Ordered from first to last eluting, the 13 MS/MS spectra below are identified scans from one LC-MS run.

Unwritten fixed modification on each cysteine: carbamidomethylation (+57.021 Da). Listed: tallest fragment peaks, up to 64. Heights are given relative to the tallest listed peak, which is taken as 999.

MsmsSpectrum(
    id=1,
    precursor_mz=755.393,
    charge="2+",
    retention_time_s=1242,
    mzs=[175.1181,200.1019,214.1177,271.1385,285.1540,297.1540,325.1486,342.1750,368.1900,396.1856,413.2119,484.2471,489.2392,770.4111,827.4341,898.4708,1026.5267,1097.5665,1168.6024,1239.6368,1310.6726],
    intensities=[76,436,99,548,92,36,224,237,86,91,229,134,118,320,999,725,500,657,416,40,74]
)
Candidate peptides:
1. AQAAAAQAGPAIENAR | confident
Theoretical neutral mass: 1508.7696 Da
Bonds covered: 10 of 15
Stretches of unproven order: A1-Q2, P10-I12, E13-A15
What each peak is: y1 at 175.1181, b2 at 200.1019, internal-AAA at 214.1177, b3 at 271.1385, internal-AAAA at 285.1540, internal-AGPA at 297.1540, b4-NH3 at 325.1486, b4 at 342.1750, b5-NH3 at 396.1856, b5 at 413.2119, b6 at 484.2471, y4 at 489.2392, y7 at 770.4111, y8 at 827.4341, y9 at 898.4708, y10 at 1026.5267, y11 at 1097.5665, y12 at 1168.6024, y13 at 1239.6368, y14 at 1310.6726

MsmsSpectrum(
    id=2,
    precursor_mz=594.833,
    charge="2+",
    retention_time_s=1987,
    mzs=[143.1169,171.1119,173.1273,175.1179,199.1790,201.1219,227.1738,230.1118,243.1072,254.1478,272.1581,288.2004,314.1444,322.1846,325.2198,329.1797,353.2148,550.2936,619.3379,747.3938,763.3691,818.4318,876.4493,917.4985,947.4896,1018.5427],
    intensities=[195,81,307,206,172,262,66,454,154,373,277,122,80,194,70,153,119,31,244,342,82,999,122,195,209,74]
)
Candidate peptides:
1. GLTVAQTTELR | confident
Theoretical neutral mass: 1187.6510 Da
Bonds covered: 7 of 10
Stretches of unproven order: G1-L2, T7-E9
What each peak is: a2 at 143.1169, b2 at 171.1119, internal-TV-CO at 173.1273, y1 at 175.1179, internal-TV at 201.1219, internal-QT at 230.1118, b3-H2O at 254.1478, b3 at 272.1581, y2 at 288.2004, b4-H2O at 353.2148, y5 at 619.3379, y6 at 747.3938, y7 at 818.4318, y8 at 917.4985, y9 at 1018.5427

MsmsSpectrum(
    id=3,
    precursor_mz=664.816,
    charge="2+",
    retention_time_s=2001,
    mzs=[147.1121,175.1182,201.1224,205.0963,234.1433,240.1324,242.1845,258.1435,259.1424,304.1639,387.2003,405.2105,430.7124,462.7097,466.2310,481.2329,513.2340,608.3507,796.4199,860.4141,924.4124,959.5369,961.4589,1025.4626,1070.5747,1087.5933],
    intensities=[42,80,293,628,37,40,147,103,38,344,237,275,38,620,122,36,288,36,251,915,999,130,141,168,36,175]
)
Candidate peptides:
1. FGVTPDM[+15.9949]VTM[+15.9949]AK | fairly confident
Theoretical neutral mass: 1327.6152 Da
Bonds covered: 5 of 11
Stretches of unproven order: F1-G2, P5-V8, T9-A11
What each peak is: y1 at 147.1121, y2-NH3 at 201.1224, b2 at 205.0963, internal-GVT-H2O at 240.1324, internal-GVT at 258.1435, b3 at 304.1639, b4-H2O at 387.2003, b4 at 405.2105, y8-CH4SO++ at 430.7124, y8++ at 462.7097, y4 at 466.2310, y9-CH4SO++ at 481.2329, y9++ at 513.2340, y8-CH4SO at 860.4141, y8 at 924.4124, y9-CH4SO at 961.4589, y9 at 1025.4626

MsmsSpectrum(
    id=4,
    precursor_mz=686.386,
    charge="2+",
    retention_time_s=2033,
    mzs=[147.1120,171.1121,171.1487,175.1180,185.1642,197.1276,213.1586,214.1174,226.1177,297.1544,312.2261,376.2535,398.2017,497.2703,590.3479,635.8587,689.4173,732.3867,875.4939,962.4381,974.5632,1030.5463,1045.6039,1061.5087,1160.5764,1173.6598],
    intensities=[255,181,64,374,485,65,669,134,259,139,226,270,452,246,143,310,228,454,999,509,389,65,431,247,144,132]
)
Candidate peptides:
1. TPQAVWVVDTKK | confident
Theoretical neutral mass: 1370.7558 Da
Bonds covered: 9 of 11
Stretches of unproven order: V8-D9, T10-K11
What each peak is: y1 at 147.1120, a2 at 171.1121, internal-PQ at 226.1177, internal-PQA at 297.1544, y3 at 376.2535, b4 at 398.2017, b5 at 497.2703, y5 at 590.3479, y11++ at 635.8587, y6 at 689.4173, y7 at 875.4939, y8 at 974.5632, y9 at 1045.6039, y10 at 1173.6598

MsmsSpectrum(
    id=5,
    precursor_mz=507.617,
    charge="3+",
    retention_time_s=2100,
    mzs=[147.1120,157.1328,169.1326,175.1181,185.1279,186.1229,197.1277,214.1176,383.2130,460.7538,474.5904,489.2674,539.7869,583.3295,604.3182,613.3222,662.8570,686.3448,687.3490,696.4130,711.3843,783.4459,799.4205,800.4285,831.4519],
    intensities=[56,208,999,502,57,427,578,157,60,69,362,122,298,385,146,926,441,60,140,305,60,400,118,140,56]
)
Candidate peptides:
1. VPVFTGHSLSIHAR | confident
Theoretical neutral mass: 1519.8259 Da
Bonds covered: 11 of 13
Stretches of unproven order: S10-I11, H12-A13
What each peak is: a2 at 169.1326, y1 at 175.1181, b2 at 197.1277, y3 at 383.2130, y8++ at 460.7538, y13+++ at 474.5904, y9++ at 489.2674, y10++ at 539.7869, y5 at 583.3295, y11-H2O++ at 604.3182, y11++ at 613.3222, y12++ at 662.8570, y6 at 696.4130, y13++ at 711.3843, y7 at 783.4459

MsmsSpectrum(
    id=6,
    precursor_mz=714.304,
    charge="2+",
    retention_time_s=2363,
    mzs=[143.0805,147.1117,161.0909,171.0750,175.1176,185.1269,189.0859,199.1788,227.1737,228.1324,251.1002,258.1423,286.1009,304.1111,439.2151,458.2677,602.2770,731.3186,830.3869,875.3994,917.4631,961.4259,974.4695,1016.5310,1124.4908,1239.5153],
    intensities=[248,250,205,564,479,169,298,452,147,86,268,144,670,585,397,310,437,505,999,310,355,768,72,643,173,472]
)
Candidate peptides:
1. STDYMVEYYEK | confident
Theoretical neutral mass: 1426.5962 Da
Bonds covered: 8 of 10
Stretches of unproven order: S1-T2, Y9-E10
What each peak is: y1 at 147.1117, a2 at 161.0909, b2-H2O at 171.0750, b2 at 189.0859, y2-H2O at 258.1423, b3-H2O at 286.1009, b3 at 304.1111, y3 at 439.2151, y4 at 602.2770, y5 at 731.3186, y6 at 830.3869, y7 at 961.4259, y8 at 1124.4908, y9 at 1239.5153

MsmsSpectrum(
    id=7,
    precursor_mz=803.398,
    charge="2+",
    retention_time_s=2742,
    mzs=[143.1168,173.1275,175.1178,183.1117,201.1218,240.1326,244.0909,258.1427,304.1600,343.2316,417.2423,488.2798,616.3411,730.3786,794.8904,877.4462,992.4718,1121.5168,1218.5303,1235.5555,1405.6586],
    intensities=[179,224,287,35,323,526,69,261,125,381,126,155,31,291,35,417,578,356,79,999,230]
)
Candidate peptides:
1. VTGINEDFNQALER | confident
Theoretical neutral mass: 1604.7794 Da
Bonds covered: 12 of 13
Stretches of unproven order: V1-T2
What each peak is: a2 at 173.1275, y1 at 175.1178, b2-H2O at 183.1117, b2 at 201.1218, b3-H2O at 240.1326, internal-NE at 244.0909, b3 at 258.1427, y2 at 304.1600, y3 at 417.2423, y4 at 488.2798, y5 at 616.3411, y6 at 730.3786, y7 at 877.4462, y8 at 992.4718, y9 at 1121.5168, y10-NH3 at 1218.5303, y10 at 1235.5555, y12 at 1405.6586

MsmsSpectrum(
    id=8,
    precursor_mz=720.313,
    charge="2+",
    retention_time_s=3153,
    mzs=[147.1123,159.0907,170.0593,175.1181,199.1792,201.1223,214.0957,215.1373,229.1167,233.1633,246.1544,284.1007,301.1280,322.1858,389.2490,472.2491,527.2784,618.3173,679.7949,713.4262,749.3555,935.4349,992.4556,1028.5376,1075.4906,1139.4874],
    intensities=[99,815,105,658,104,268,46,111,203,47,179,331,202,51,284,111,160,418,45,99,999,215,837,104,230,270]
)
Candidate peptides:
1. WNM[+15.9949]GWMNDTLR | confident
Theoretical neutral mass: 1438.6122 Da
Bonds covered: 7 of 10
Stretches of unproven order: W1-N2, N7-D8, T9-L10
What each peak is: imm W at 159.0907, y1 at 175.1181, internal-TL at 215.1373, b2-NH3 at 284.1007, b2 at 301.1280, y3 at 389.2490, y5 at 618.3173, y6 at 749.3555, y7 at 935.4349, y8 at 992.4556, y9-CH4SO at 1075.4906, y9 at 1139.4874

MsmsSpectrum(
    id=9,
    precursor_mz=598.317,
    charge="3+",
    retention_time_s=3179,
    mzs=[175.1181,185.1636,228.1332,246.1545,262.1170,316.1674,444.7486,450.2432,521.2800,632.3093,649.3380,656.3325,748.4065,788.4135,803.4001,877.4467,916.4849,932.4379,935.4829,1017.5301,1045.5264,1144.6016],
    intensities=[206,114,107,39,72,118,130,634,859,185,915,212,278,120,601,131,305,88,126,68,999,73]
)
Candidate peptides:
1. IVDRGDFLEVQAGFAR | confident
Theoretical neutral mass: 1791.9268 Da
Bonds covered: 9 of 15
Stretches of unproven order: I1-D6, G13-F14
What each peak is: y1 at 175.1181, a2 at 185.1636, internal-VQ at 228.1332, y2 at 246.1545, y4 at 450.2432, y5 at 521.2800, y6-NH3 at 632.3093, y6 at 649.3380, b6 at 656.3325, y7 at 748.4065, b7 at 803.4001, y8 at 877.4467, b8 at 916.4849, a9 at 1017.5301, b9 at 1045.5264, b10 at 1144.6016

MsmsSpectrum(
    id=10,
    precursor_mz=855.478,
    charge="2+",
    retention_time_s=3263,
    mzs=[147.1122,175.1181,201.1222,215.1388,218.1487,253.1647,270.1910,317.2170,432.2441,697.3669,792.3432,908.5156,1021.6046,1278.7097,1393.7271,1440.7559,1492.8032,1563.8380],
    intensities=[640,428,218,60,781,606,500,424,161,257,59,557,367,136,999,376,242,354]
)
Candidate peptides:
1. LRPEILGEIQEDVAK | confident
Theoretical neutral mass: 1708.9359 Da
Bonds covered: 7 of 14
Stretches of unproven order: L1-R2, P3-E8, Q10-E11
What each peak is: y1 at 147.1122, y2-NH3 at 201.1222, y2 at 218.1487, b2-NH3 at 253.1647, b2 at 270.1910, y3 at 317.2170, y4 at 432.2441, b12++ at 697.3669, b8 at 908.5156, b9 at 1021.6046, b11 at 1278.7097, b12 at 1393.7271, y13 at 1440.7559, b13 at 1492.8032, b14 at 1563.8380

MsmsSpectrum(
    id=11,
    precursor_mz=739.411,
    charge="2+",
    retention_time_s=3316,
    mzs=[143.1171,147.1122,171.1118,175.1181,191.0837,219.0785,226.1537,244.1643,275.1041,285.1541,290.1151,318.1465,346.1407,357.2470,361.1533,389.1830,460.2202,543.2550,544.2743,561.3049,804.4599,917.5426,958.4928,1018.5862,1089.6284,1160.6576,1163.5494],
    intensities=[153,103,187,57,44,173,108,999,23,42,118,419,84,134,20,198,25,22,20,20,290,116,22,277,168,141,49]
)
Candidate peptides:
1. AVM[+15.9949]AATLGNLYIPK | confident
Theoretical neutral mass: 1476.8010 Da
Bonds covered: 10 of 13
Stretches of unproven order: A1-V2, G8-L10
What each peak is: a2 at 143.1171, y1 at 147.1122, b2 at 171.1118, internal-M[+15.9949]A-CO at 191.0837, internal-M[+15.9949]A at 219.0785, y2-H2O at 226.1537, y2 at 244.1643, internal-LGN at 285.1541, internal-M[+15.9949]AA at 290.1151, b3 at 318.1465, y3 at 357.2470, b4 at 389.1830, b5 at 460.2202, b6-H2O at 543.2550, y7 at 804.4599, y8 at 917.5426, b10 at 958.4928, y9 at 1018.5862, y10 at 1089.6284, y11 at 1160.6576

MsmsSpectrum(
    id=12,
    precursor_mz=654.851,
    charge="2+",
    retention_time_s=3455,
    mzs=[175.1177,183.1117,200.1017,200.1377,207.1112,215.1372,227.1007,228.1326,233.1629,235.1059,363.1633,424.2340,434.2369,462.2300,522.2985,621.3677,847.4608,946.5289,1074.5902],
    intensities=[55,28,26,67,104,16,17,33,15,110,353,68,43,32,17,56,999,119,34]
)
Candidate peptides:
1. YAQVPEVSFLR | confident
Theoretical neutral mass: 1307.6874 Da
Bonds covered: 6 of 10
Stretches of unproven order: Y1-A2, P5-E6, S8-L10
What each peak is: y1 at 175.1177, internal-AQ at 200.1017, internal-QV-CO at 200.1377, a2 at 207.1112, internal-PE at 227.1007, internal-QV at 228.1326, b2 at 235.1059, b3 at 363.1633, y7++ at 424.2340, a4 at 434.2369, b4 at 462.2300, y4 at 522.2985, y5 at 621.3677, y7 at 847.4608, y8 at 946.5289, y9 at 1074.5902

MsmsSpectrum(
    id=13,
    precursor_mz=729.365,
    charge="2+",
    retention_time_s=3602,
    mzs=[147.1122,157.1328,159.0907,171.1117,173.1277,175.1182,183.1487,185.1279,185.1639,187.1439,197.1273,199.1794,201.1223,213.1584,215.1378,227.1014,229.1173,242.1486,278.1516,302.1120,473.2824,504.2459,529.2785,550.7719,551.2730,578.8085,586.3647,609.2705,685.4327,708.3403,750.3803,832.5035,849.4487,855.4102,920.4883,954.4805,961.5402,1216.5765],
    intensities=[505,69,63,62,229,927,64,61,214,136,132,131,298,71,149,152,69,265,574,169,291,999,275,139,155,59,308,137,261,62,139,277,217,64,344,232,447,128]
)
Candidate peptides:
1. WDVHAVFVPEMK | confident
Theoretical neutral mass: 1456.7173 Da
Bonds covered: 9 of 11
Stretches of unproven order: W1-D2, P9-E10
What each peak is: y1 at 147.1122, imm W at 159.0907, internal-AV at 171.1117, internal-VP at 197.1273, internal-PE at 227.1014, y2 at 278.1516, b2 at 302.1120, y4 at 504.2459, y9++ at 529.2785, y10++ at 578.8085, b5 at 609.2705, b6 at 708.3403, y6 at 750.3803, y7 at 849.4487, b7 at 855.4102, y8 at 920.4883, b8 at 954.4805

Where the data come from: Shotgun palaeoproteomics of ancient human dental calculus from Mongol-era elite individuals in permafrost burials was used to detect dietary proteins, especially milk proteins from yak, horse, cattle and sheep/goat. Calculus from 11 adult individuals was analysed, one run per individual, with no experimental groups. Sample conditions: organism: Homo sapiens; material: dental calculus (archaeological); extract: SP3 protein extraction, trypsin digest. Protease for the digest: trypsin.